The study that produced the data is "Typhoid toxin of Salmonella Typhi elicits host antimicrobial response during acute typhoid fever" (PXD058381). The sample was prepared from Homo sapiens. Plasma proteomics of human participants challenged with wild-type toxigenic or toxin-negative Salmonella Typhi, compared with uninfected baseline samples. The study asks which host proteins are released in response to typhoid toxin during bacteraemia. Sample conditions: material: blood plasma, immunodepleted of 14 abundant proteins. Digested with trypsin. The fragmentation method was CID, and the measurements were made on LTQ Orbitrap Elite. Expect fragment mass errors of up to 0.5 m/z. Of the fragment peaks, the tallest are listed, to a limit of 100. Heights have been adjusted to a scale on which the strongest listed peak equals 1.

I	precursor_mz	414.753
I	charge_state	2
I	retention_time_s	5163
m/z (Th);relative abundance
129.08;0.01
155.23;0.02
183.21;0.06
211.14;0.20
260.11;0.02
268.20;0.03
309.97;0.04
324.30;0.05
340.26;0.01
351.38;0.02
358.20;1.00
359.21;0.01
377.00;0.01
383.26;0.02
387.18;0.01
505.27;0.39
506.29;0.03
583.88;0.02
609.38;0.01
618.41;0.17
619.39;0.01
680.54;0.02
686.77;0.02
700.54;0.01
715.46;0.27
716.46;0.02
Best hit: IPLPFGGK (prob. 75%); else another sequence or form (prob. 25%)
Precursor neutral mass: 827.491 Da
Annotation: y5 at 505.27 | y6 at 618.41 | y6++ at 309.97 | y7 at 715.46 | y7++ at 358.20 | b2 at 211.14 | b3 at 324.30 | a2 at 183.21 | y5 M+1 at 506.29 | y6 M+1 at 619.39 | y7 M+1 at 716.46